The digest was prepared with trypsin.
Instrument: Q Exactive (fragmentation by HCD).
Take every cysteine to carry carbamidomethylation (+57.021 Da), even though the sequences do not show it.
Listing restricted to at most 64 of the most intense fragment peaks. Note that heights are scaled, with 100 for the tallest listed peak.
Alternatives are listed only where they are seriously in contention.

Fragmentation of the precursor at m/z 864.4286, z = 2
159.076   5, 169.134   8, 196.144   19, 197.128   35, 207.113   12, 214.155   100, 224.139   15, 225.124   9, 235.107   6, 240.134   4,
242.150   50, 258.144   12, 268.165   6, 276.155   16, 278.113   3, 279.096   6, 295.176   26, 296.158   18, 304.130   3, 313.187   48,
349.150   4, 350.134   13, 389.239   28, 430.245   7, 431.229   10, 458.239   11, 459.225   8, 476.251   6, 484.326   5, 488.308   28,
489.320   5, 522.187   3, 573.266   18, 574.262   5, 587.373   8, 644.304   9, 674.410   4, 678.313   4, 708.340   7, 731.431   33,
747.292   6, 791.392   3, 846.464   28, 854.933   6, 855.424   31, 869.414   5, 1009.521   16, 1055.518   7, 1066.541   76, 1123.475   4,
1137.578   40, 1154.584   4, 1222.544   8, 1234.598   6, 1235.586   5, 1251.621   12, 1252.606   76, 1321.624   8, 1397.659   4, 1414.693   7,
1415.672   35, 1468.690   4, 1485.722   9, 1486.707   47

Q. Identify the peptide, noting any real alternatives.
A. QIAYN(+0.98)AGYDGSVVLEK
Reliability: 0.99

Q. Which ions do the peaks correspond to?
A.
ion	m/z
AY-CO internal	207.113
a2	214.155
b2-H2O	224.139
b2-NH3	225.124
AY internal	235.107
b2	242.150
y2-H2O	258.144
y2	276.155
YN(+0.98) internal	279.096
b3-H2O	295.176
b3-NH3	296.158
b3	313.187
AYN(+0.98) internal	350.134
y3	389.239
b4-H2O	458.239
b4-NH3	459.225
b4	476.251
y4	488.308
b5-H2O	573.266
y5	587.373
b6-H2O	644.304
y6	674.410
y13++	708.340
y7	731.431
y15-H2O++	791.392
y8	846.464
precursor-H2O++	855.424
y9	1009.521
y10	1066.541
b11-H2O	1123.475
y11	1137.578
b12-H2O	1222.544
y12-H2O	1234.598
y12-NH3	1235.586
y12	1252.606
y13-H2O	1397.659
y13	1415.672
y14-H2O	1468.690
y14	1486.707

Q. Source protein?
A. Chaperonin GroEL (groEL, O67943), residues 453 to 468.